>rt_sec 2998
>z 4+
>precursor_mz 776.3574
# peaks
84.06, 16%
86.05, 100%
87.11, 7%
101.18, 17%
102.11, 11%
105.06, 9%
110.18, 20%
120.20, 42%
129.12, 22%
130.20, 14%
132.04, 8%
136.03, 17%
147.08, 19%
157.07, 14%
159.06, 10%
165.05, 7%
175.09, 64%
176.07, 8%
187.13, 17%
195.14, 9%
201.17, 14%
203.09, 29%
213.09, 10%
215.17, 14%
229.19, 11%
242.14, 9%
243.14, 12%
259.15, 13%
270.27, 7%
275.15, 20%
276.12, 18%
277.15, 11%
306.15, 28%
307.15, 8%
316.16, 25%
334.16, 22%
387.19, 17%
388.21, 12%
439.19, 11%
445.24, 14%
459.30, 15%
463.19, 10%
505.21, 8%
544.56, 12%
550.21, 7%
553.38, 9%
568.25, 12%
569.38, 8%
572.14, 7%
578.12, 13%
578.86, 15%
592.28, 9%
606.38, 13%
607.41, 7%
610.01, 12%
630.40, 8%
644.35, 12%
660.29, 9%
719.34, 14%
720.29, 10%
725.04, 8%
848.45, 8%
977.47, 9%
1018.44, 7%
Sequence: unidentified

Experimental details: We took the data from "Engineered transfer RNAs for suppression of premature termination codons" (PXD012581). Organisms in this study: Escherichia coli and Homo sapiens. Experimental condition: strain: HEK293; material: affinity-purified histidinol dehydrogenase protein (gel band). Cleaved with trypsin. The data come from Orbitrap Fusion Lumos. Fragment masses are of low resolution, good to about 0.5 m/z.